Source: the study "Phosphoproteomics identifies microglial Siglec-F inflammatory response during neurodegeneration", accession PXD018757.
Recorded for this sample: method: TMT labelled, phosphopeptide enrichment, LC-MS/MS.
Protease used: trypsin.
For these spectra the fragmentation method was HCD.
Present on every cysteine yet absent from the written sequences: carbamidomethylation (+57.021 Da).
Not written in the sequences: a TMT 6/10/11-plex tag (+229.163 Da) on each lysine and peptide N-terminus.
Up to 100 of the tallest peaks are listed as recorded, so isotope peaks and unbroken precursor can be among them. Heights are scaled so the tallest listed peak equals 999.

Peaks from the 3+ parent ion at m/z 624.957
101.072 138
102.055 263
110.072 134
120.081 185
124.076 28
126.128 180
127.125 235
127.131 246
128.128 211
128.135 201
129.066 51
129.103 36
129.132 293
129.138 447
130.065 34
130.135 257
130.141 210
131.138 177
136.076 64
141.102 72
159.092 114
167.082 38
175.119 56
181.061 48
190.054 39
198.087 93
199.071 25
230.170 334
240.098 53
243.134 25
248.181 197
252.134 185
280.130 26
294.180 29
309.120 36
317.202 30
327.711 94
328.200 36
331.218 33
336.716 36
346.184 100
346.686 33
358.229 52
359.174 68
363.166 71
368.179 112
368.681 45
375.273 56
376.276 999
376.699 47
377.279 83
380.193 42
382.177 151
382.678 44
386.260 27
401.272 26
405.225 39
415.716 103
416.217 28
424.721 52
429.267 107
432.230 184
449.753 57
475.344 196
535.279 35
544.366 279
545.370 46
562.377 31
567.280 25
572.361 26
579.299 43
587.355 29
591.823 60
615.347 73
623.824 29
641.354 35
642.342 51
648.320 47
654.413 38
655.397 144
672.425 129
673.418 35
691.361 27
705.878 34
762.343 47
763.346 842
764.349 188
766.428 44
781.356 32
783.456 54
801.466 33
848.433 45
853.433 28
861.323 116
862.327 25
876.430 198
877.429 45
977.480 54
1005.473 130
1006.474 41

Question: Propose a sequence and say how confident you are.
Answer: SDFS[+79.9663]DLEQS[+79.9663]VK (confidence 0.99)

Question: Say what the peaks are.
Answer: [(376.276, "y1"), (475.344, "y2"), (642.342, "y3"), (317.202, "b1"), (432.230, "b2"), (579.299, "b3"), (861.323, "b5"), (544.366, "y3-H3PO4"), (672.425, "y4-H3PO4"), (336.716, "y4-H3PO4++"), (376.699, "y4-H2O++"), (801.466, "y5-H3PO4"), (648.320, "b4-H3PO4"), (763.346, "b5-H3PO4"), (876.430, "b6-H3PO4"), (1005.473, "b7-H3PO4"), (243.134, "int(LE)"), (101.072, "immonium Q"), (102.055, "immonium E"), (120.081, "immonium F"), (230.170, "intact tag"), (126.128, "reporter"), (127.125, "reporter"), (127.131, "reporter"), (128.128, "reporter"), (128.135, "reporter"), (129.132, "reporter"), (129.138, "reporter"), (130.135, "reporter"), (130.141, "reporter"), (131.138, "reporter"), (377.279, "y1 13C"), (545.370, "y3-H3PO4 13C"), (764.349, "b5-H3PO4 13C"), (862.327, "b5 13C"), (877.429, "b6-H3PO4 13C"), (1006.474, "b7-H3PO4 13C")]

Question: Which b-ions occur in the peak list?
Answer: b1, b2, b3 and b5.